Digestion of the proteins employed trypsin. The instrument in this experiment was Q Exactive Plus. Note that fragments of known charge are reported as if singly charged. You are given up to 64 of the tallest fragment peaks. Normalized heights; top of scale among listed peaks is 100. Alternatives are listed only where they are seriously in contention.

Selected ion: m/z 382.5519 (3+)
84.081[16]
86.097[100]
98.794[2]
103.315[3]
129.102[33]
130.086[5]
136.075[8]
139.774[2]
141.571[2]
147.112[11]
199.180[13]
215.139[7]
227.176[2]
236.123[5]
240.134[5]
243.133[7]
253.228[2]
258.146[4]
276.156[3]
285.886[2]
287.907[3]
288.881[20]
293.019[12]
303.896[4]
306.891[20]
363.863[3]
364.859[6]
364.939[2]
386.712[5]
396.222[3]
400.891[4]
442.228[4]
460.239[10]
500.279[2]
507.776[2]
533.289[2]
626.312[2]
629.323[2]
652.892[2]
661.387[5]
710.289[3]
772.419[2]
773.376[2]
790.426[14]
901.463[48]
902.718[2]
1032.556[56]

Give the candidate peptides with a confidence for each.
  ILEEKEKEK [firm]

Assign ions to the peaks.
m/z 86.097: immonium L/I
m/z 1032.556: y8
m/z 901.463: y7-H2O
m/z 129.102: y1-H2O
m/z 84.081: immonium K-NH3
m/z 790.426: y6
m/z 199.180: a2
m/z 147.112: y1
m/z 460.239: y7 2+
m/z 243.133: int(LE)
m/z 215.139: int(LE-CO)
m/z 386.712: y6-H2O 2+
m/z 130.086: y1-NH3
m/z 661.387: y5
m/z 258.146: y2-H2O
m/z 276.156: y2
m/z 507.776: y8-H2O 2+
m/z 533.289: y4
m/z 227.176: b2
m/z 772.419: y6-H2O
m/z 500.279: b8 2+

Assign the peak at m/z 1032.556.
Assignment for m/z 1032.556: y8, i.e. the last 8 residues (LEEKEKEK), charge 1+.

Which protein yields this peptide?
Protein involved in gliding motility SprE (SAMN05444388_101895, A0A1M5HKA0), residues 440 to 448; number of other genes with the same peptide: 1.

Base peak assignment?
The ion immonium L/I gives the peak at m/z 86.097; it corresponds to the immonium ion of leucine or isoleucine.

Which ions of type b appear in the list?
b2 and b8.